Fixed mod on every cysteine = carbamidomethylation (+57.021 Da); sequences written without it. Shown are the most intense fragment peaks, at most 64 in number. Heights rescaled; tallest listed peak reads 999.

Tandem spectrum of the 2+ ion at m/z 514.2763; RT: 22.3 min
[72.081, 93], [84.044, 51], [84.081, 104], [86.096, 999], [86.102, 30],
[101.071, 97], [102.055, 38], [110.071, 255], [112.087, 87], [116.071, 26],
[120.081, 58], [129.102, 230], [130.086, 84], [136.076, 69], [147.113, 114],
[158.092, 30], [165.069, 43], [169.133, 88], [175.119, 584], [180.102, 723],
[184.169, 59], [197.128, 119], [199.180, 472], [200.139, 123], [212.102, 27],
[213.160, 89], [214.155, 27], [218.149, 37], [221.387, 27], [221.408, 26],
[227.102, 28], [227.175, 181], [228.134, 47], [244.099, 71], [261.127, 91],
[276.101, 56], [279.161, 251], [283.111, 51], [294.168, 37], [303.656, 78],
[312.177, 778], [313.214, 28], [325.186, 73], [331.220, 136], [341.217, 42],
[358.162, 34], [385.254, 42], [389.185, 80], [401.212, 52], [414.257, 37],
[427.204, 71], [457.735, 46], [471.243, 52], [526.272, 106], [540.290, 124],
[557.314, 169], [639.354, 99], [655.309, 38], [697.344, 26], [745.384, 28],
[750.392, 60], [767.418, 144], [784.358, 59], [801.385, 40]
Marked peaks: 84.044 is immonium E-H2O | 86.096 is immonium L/I | 102.055 is immonium E | 112.087 is immonium R-NH3 | 158.092 is y(1)-NH3 | 175.119 is y(1) | 199.180 is a(2) | 227.175 is b(2) | 279.161 is y(4) 2+ | 331.220 is y(2) | 358.162 is internal LED | 457.735 is y(7) 2+ | 471.243 is b(4) | 540.290 is y(4)-NH3 | 557.314 is y(4) | 655.309 is y(5)-NH3 | 697.344 is b(6) | 784.358 is y(6)-NH3 | 801.385 is y(6)
Possible peptides: {"LLEDPERR": "probable"}
Modifications: none
Chemical formula: C43H74N14O15
Explained intensity: 42%
Bonds covered: 5 of 7

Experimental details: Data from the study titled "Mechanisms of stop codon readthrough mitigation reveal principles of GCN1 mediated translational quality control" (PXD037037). Species listed for the study: Caenorhabditis elegans and Homo sapiens. The digesting enzyme was trypsin. MS2 spectra: HCD, acquired on Q Exactive HF.